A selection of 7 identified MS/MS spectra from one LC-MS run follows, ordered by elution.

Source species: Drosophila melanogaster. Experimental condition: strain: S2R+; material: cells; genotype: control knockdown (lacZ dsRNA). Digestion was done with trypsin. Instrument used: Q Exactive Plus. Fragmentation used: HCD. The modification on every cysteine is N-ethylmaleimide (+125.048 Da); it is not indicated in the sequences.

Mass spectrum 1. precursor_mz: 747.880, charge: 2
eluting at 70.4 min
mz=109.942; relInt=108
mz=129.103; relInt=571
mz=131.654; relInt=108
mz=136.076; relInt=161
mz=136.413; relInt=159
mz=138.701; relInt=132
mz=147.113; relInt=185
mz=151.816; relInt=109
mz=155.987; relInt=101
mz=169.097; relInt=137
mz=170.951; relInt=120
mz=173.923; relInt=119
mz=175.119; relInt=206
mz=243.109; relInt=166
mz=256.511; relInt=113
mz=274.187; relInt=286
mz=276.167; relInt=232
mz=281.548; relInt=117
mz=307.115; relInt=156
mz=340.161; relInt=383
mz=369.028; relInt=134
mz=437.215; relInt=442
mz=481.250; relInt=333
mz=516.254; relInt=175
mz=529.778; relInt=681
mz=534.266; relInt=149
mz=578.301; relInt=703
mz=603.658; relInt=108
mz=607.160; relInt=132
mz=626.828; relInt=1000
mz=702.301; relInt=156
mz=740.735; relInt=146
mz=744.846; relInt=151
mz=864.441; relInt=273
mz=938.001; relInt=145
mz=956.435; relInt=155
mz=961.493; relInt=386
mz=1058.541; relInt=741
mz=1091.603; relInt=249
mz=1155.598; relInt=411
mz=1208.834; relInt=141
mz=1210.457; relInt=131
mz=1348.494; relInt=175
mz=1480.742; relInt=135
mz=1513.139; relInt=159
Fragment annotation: 175.119 y1 +R, 864.441 y8, 961.493 y9 +P, 481.250 y9^2, 1058.541 y10 +P, 529.778 y10^2, 1155.598 y11 +P, 578.301 y11^2, 626.828 y12^2 +P, 243.109 b4, 340.161 b5 +P, 437.215 b6 +P, 534.266 b7 +P, 1091.603 y11-CH4SO, 516.254 b7-H2O
Peptide candidates:
1. AGGGPPPPPPPPM[Oxidation]PGR	90%

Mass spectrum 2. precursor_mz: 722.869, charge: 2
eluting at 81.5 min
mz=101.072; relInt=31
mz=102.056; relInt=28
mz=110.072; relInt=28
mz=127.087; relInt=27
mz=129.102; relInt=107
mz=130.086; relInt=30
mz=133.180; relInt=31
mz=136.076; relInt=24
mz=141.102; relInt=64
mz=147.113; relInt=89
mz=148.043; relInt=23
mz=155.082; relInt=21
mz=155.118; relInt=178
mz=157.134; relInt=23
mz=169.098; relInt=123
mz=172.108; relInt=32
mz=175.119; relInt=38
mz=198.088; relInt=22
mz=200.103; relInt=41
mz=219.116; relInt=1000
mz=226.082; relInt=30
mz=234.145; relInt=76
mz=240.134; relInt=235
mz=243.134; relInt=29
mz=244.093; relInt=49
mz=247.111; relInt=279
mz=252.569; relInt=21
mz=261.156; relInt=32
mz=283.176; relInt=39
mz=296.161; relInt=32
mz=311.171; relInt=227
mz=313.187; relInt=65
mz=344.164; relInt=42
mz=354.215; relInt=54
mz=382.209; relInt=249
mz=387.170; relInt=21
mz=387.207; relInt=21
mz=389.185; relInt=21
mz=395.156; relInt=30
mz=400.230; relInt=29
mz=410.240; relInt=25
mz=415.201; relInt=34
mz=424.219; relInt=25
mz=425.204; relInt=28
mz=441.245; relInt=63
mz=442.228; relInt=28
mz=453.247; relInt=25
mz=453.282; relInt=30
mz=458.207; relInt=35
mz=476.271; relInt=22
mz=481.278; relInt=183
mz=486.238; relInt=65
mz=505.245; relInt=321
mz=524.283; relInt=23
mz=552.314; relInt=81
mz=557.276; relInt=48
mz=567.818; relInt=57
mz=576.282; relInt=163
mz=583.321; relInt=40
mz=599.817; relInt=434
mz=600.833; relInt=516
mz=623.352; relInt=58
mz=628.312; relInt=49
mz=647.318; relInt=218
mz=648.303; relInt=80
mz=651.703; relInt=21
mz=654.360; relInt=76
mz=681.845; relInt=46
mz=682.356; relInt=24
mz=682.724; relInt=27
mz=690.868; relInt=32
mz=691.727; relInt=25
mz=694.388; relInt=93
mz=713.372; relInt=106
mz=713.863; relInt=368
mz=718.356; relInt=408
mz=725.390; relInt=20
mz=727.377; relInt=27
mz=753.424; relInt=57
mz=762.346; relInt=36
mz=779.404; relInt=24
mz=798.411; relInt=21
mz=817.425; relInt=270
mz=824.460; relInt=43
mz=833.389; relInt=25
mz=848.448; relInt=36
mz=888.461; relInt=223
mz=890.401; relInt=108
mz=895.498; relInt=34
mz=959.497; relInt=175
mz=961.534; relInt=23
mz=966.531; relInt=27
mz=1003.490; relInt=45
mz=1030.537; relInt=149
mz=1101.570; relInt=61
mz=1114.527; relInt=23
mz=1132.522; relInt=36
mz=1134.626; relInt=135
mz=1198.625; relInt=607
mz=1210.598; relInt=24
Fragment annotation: 147.113 y1 +K, 261.156 y3 +GG, 505.245 y5 +PM[Oxidation], 576.282 y6 +A, 647.318 y7 +A, 718.356 y8 +A, 817.425 y9 +V, 888.461 y10 +A, 959.497 y11 +A, 1030.537 y12 +A, 1101.570 y13 +A, 1198.625 y14 +P, 599.817 y14^2, 247.111 b2 +M[Oxidation]V, 344.164 b3 +P, 415.201 b4 +A, 486.238 b5 +A, 557.276 b6 +A, 628.312 b7 +A, 727.377 b8 +V, 798.411 b9 +A, 129.102 y1-H2O, 130.086 y1-NH3, 441.245 y5-CH4SO, 583.321 y7-CH4SO, 654.360 y8-CH4SO, 753.424 y9-CH4SO, 824.460 y10-CH4SO, 895.498 y11-CH4SO, 966.531 y12-CH4SO, 1134.626 y14-CH4SO, 567.818 y14-CH4SO^2, 219.116 a2, 387.207 a4, 690.868 precursor-CH4SO^2, 713.863 precursor-H2O^2, 141.102 internal-PA-CO, 169.098 internal-PA, 240.134 internal-PAA, 311.171 internal-PAAA, 313.187 internal-AAAV, 382.209 internal-PAAAA, 387.170 internal-AAPM[Oxidation], 481.278 internal-PAAAAV
Peptide candidates:
1. M[Oxidation]VPAAAAVAAAPM[Oxidation]GGK	99%

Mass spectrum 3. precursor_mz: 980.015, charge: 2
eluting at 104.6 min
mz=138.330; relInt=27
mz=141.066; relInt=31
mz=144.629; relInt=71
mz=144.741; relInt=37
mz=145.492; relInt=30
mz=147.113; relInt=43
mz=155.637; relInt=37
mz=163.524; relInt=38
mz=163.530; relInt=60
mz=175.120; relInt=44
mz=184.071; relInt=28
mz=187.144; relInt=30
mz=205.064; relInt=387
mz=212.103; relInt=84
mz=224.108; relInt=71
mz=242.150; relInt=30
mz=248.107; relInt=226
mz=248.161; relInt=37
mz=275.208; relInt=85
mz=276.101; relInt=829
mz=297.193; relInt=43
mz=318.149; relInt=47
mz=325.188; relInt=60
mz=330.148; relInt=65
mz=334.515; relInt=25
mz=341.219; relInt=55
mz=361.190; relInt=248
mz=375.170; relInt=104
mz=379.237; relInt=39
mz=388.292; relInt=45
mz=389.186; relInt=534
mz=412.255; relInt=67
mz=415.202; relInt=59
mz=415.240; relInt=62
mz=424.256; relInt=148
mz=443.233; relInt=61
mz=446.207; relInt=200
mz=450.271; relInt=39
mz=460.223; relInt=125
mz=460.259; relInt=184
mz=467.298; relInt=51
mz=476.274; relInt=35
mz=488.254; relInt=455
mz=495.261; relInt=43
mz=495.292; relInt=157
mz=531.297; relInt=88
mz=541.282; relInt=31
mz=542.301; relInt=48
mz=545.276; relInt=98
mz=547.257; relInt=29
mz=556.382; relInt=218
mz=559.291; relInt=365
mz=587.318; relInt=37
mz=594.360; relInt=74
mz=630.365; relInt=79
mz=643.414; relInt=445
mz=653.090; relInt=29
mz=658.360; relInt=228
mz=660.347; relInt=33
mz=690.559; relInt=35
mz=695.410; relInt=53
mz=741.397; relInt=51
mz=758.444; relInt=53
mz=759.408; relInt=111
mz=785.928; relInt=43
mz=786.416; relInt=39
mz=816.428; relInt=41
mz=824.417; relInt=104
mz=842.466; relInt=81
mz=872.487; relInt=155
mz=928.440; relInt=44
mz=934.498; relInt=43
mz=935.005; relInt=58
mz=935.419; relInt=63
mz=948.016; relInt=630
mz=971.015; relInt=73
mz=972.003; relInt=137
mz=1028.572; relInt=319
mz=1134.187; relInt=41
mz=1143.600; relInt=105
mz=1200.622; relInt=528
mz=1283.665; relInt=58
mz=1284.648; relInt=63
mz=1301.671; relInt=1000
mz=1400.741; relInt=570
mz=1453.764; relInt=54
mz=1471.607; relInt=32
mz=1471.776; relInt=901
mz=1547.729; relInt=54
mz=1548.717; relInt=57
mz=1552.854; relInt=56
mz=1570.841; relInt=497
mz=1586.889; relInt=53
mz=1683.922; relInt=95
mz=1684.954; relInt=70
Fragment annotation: 147.113 y1 +K, 275.208 y2 +K, 388.292 y3 +L, 556.382 y5 +PA, 643.414 y6 +S, 758.444 y7 +D, 872.487 y8 +N, 1028.572 y10 +GV, 1143.600 y11 +D, 1200.622 y12 +G, 1301.671 y13 +T, 1400.741 y14 +V, 1471.776 y15 +A, 1570.841 y16 +V, 785.928 y16^2, 1683.922 y17 +I, 842.466 y17^2, 205.064 b2 +M[Oxidation]G, 276.101 b3 +A, 389.186 b4 +I, 488.254 b5 +V, 559.291 b6 +A, 658.360 b7 +V, 759.408 b8 +T, 816.428 b9 +G, 1283.665 y13-H2O, 1284.648 y13-NH3, 1453.764 y15-H2O, 141.066 b2-CH4SO, 212.103 b3-CH4SO, 325.188 b4-CH4SO, 424.256 b5-CH4SO, 495.292 b6-CH4SO, 541.282 b6-H2O, 594.360 b7-CH4SO, 695.410 b8-CH4SO, 741.397 b8-H2O, 248.107 a3, 361.190 a4, 460.259 a5, 531.297 a6, 630.365 a7, 948.016 precursor-CH4SO^2, 971.015 precursor-H2O^2, 242.150 internal-GAI, 341.219 internal-GAIV
Peptide candidates:
1. M[Oxidation]GAIVAVTGDGVNDSPALKK	99%

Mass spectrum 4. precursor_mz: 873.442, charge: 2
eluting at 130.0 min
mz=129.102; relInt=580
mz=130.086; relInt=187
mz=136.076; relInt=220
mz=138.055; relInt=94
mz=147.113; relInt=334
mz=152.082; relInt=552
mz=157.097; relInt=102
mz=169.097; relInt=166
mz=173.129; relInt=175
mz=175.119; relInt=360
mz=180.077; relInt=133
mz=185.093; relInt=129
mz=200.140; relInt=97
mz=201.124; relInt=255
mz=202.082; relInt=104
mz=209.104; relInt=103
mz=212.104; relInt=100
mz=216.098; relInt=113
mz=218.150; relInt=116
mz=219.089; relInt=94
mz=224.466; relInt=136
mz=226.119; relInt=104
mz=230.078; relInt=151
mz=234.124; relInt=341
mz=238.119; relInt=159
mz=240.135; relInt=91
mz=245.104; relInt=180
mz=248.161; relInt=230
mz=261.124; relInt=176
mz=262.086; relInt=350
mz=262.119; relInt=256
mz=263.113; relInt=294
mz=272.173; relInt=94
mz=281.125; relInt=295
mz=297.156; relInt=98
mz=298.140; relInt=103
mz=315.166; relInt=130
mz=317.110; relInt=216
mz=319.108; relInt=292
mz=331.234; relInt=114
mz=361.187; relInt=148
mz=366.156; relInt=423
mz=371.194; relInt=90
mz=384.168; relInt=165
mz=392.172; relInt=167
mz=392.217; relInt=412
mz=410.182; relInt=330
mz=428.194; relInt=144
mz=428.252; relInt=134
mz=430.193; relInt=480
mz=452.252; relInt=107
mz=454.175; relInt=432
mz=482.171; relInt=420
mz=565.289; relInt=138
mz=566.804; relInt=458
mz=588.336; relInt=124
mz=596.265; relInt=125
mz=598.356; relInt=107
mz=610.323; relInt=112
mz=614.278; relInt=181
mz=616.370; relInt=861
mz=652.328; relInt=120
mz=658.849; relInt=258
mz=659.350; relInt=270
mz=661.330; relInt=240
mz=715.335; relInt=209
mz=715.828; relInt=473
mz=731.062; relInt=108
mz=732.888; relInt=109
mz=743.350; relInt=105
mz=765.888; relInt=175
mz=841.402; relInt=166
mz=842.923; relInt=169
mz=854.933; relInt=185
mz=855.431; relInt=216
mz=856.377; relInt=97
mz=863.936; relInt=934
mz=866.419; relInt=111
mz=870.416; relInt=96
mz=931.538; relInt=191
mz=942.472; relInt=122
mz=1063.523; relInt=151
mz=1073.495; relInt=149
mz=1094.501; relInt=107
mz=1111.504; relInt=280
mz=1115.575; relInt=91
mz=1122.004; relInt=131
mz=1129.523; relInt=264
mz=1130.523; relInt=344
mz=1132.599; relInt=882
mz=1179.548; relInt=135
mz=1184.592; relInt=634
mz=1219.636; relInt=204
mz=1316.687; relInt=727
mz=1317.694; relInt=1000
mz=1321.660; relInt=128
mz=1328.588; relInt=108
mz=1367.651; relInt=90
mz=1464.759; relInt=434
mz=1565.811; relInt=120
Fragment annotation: 147.113 y1 +K, 218.150 y2 +A, 331.234 y3 +L, 588.336 y5 +EQ, 1132.599 y10, 566.804 y10^2, 1219.636 y11 +S, 610.323 y11^2, 1316.687 y12 +P, 658.849 y12^2, 201.124 b2 +LS, 315.166 b3 +N, 430.193 b4 +D, 614.278 b6 +PS, 129.102 y1-H2O, 130.086 y1-NH3, 200.140 y2-H2O, 1115.575 y10-NH3, 297.156 b3-H2O, 298.140 b3-NH3, 596.265 b6-H2O, 173.129 a2, 317.110 internal-SND, 371.194 internal-IEQ, 136.076 imm. Y, 659.350 y12^2 iso1, 1317.694 y12 iso1
Peptide candidates:
1. LSNDPSPGYNIEQLAK	99%

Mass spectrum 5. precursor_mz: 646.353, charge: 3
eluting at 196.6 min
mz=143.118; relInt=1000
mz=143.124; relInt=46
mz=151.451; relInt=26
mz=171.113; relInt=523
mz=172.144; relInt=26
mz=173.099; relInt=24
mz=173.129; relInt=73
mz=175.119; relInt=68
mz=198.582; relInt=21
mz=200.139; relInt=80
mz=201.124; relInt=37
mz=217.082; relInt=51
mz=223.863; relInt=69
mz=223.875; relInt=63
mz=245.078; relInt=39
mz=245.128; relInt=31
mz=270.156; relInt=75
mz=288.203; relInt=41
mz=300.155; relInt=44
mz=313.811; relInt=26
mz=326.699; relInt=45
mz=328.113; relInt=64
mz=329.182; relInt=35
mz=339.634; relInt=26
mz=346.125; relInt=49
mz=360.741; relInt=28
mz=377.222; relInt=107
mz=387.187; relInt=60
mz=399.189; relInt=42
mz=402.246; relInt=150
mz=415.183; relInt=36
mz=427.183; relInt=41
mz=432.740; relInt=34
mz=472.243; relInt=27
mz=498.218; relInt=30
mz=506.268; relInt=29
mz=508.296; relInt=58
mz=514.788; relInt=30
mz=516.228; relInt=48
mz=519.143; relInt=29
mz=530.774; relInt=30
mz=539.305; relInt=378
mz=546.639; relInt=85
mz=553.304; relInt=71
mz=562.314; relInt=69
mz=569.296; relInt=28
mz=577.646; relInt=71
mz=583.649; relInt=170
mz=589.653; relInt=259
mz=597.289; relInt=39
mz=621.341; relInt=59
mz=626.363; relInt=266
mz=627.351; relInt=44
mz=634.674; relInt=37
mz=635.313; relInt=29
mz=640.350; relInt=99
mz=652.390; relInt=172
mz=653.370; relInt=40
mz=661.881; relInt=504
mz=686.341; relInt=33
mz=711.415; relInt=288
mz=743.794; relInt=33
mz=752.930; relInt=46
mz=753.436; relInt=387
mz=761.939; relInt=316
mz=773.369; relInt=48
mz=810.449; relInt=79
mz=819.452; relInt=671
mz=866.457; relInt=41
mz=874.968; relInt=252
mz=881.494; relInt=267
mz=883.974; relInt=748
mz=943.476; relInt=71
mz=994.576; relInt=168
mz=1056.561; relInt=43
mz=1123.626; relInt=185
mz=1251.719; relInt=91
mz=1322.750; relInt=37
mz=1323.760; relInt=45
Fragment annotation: 175.119 y1 +R, 288.203 y2 +L, 402.246 y3 +N, 539.305 y4 +H, 270.156 y4^2, 652.390 y5 +L, 326.699 y5^2, 753.436 y6 +T, 377.222 y6^2, 881.494 y7 +Q, 994.576 y8 +L, 1123.626 y9 +E, 562.314 y9^2, 1251.719 y10 +K, 626.363 y10^2, 1322.750 y11 +A, 661.881 y11^2, 711.415 y12^2 +V, 761.939 y13^2 +T, 819.452 y14^2 +D, 546.639 y14^3, 883.974 y15^2 +E, 589.653 y15^3, 627.351 y16^3 +L, 171.113 b2 +GL, 300.155 b3 +E, 415.183 b4 +D, 516.228 b5 +T, 686.341 b7 +VA, 943.476 b9 +KE, 472.243 b9^2, 1056.561 b10 +L, 432.740 y7-NH3^2, 553.304 y9-H2O^2, 653.370 y11-NH3^2, 752.930 y13-H2O^2, 810.449 y14-H2O^2, 874.968 y15-H2O^2, 498.218 b5-H2O, 597.289 b6-H2O, 143.118 a2, 387.187 a4, 640.350 precursor-H2O^3, 172.144 internal-AK-CO, 173.129 internal-TV-CO, 200.139 internal-AK, 201.124 internal-TV, 217.082 internal-DT, 245.078 internal-ED, 328.113 internal-EDT-H2O, 329.182 internal-AKE, 346.125 internal-EDT, 1323.760 y11 iso1
Peptide candidates:
1. GLEDTVAKELQTLHNLR	99%

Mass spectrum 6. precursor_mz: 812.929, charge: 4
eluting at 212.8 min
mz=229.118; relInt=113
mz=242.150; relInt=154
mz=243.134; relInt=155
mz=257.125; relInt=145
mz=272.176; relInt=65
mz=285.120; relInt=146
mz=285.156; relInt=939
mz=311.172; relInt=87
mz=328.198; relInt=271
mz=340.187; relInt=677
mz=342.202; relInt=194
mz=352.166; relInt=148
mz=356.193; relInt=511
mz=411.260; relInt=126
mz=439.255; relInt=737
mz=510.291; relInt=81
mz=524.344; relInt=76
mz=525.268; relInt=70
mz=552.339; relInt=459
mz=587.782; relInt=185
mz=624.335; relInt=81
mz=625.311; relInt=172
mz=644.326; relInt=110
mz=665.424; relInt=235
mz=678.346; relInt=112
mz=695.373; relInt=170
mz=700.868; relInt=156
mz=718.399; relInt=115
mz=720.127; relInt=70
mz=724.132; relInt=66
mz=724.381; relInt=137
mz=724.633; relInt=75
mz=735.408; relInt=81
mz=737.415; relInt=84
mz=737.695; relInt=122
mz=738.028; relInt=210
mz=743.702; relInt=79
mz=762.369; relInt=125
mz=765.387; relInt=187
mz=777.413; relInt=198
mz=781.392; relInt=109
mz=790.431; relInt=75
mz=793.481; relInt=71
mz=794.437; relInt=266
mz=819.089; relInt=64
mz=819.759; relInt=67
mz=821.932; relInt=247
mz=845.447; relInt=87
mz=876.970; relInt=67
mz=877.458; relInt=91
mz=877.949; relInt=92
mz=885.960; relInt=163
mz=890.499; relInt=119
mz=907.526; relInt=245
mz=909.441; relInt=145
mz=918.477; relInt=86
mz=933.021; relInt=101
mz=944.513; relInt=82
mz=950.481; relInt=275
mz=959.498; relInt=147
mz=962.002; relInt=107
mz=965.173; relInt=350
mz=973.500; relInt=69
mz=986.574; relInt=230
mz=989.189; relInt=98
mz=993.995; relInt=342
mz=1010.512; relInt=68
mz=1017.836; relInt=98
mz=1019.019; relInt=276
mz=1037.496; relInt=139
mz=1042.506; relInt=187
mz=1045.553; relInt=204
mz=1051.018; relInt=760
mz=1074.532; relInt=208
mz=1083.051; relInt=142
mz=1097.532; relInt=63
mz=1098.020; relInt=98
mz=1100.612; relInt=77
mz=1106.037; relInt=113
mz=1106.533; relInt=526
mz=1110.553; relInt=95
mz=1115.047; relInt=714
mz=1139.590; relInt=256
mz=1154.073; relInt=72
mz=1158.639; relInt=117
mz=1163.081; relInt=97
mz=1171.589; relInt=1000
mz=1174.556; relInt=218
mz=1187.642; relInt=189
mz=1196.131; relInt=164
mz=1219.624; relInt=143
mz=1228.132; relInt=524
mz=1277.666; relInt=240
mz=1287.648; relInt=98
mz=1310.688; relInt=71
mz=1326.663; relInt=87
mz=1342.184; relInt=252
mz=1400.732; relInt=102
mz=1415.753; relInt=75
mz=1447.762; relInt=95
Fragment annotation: 625.311 y5, 762.369 y6 +H, 909.441 y7 +F, 1037.496 y8 +Q, 1174.556 y9 +H, 587.782 y9^2, 1287.648 y10 +L, 644.326 y10^2, 1400.732 y11 +L, 700.868 y11^2, 765.387 y12^2 +E, 821.932 y13^2 +L, 885.960 y14^2 +Q, 950.481 y15^2 +E, 993.995 y16^2 +S, 1051.018 y17^2 +N, 1115.047 y18^2 +Q, 743.702 y18^3, 1171.589 y19^2 +I, 781.392 y19^3, 1228.132 y20^2 +I, 819.089 y20^3, 1277.666 y21^2 +V, 1342.184 y22^2 +E, 965.173 y24^3 +PL, 285.156 b3 +VAN, 356.193 b4 +A, 695.373 b7 +PLE, 794.437 b8 +V, 907.526 b9 +I, 845.447 y7-CH4SO, 973.500 y8-CH4SO, 1110.553 y9-CH4SO, 918.477 y15-CH4SO^2, 962.002 y16-CH4SO^2, 1019.019 y17-CH4SO^2, 1042.506 y17-NH3^2, 1083.051 y18-CH4SO^2, 1106.037 y18-H2O^2, 1106.533 y18-NH3^2, 1139.590 y19-CH4SO^2, 1163.081 y19-NH3^2, 1196.131 y20-CH4SO^2, 1219.624 y20-NH3^2, 678.346 b7-NH3, 777.413 b8-NH3, 890.499 b9-NH3, 328.198 a4, 229.118 internal-EV, 242.150 internal-IQ, 243.134 internal-LE, 257.125 internal-ANA, 340.187 internal-PLE, 342.202 internal-LEV, 439.255 internal-PLEV, 552.339 internal-PLEVI, 665.424 internal-PLEVII
Peptide candidates:
1. VANAPLEVIIQNSEQLELLHQFHGM[Oxidation]VFR	99%
Probably co-isolated: FGFLLNNVSEIIEK (2+, m/z 811.94): 352.166 b3, 718.399 y6, 1045.553 y9, 1158.639 y10

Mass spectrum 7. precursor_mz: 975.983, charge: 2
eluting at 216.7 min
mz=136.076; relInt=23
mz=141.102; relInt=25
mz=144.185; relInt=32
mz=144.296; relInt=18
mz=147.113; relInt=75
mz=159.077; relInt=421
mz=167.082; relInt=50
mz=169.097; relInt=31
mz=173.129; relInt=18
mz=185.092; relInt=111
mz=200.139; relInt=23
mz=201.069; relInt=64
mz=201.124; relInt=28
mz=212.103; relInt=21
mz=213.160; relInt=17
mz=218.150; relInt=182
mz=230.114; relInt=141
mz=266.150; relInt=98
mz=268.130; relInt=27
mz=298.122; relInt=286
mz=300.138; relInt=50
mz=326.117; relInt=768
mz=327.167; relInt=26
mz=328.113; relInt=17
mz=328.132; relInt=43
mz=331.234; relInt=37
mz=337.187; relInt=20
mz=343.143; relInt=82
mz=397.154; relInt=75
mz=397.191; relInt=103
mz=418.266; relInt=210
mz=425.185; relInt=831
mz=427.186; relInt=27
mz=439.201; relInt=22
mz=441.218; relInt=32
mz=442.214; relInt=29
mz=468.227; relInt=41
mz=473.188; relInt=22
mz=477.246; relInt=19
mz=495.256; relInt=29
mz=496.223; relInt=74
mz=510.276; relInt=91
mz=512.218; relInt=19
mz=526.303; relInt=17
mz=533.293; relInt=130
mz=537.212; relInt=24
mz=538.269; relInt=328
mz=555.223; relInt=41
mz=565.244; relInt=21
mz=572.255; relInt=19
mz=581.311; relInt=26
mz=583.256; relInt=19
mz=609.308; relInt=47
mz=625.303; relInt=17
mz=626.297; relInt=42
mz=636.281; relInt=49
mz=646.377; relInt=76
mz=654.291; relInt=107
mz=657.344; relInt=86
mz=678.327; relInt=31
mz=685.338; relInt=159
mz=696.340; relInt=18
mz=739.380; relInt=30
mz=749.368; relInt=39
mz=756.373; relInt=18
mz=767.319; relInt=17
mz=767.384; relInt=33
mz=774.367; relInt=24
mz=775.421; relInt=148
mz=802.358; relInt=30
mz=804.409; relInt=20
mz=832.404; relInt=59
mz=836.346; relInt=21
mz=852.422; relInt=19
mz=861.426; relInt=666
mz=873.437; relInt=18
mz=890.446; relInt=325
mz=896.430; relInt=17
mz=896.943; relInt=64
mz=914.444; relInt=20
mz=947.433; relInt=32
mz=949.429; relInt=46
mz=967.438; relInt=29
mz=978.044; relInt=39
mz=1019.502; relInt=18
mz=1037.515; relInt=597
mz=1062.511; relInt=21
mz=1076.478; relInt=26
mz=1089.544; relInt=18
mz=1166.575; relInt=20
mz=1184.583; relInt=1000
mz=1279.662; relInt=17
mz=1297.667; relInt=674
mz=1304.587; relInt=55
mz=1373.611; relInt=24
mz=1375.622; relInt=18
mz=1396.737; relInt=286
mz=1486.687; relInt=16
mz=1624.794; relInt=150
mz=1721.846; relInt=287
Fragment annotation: 147.113 y1 +K, 218.150 y2 +A, 331.234 y3 +I, 418.266 y4 +S, 533.293 y5 +D, 646.377 y6 +L, 775.421 y7 +E, 890.446 y8 +D, 1037.515 y9 +F, 1184.583 y10 +F, 1297.667 y11 +L, 1396.737 y12 +V, 1624.794 y13 +C, 1721.846 y14 +P, 861.426 y14^2, 896.943 y15^2 +A, 159.077 b2 +SA, 230.114 b3 +A, 327.167 b4 +P, 555.223 b5 +C, 654.291 b6 +V, 914.444 b8 +LF, 200.139 y2-H2O, 201.124 y2-NH3, 1019.502 y9-H2O, 1166.575 y10-H2O, 1279.662 y11-H2O, 852.422 y14-H2O^2, 212.103 b3-H2O, 537.212 b5-H2O, 636.281 b6-H2O, 749.368 b7-H2O, 896.430 b8-H2O, 626.297 a6, 141.102 internal-AP-CO, 169.097 internal-AP, 213.160 internal-VL, 298.122 internal-PC-CO, 300.138 internal-CV-CO, 326.117 internal-PC, 328.132 internal-CV, 397.154 internal-APC, 425.185 internal-PCV, 441.218 internal-CVL, 473.188 internal-DELD, 496.223 internal-APCV, 538.269 internal-PCVL, 685.338 internal-PCVLF, 832.404 internal-PCVLFF
Peptide candidates:
1. SAAPCVLFFDELDSIAK	99%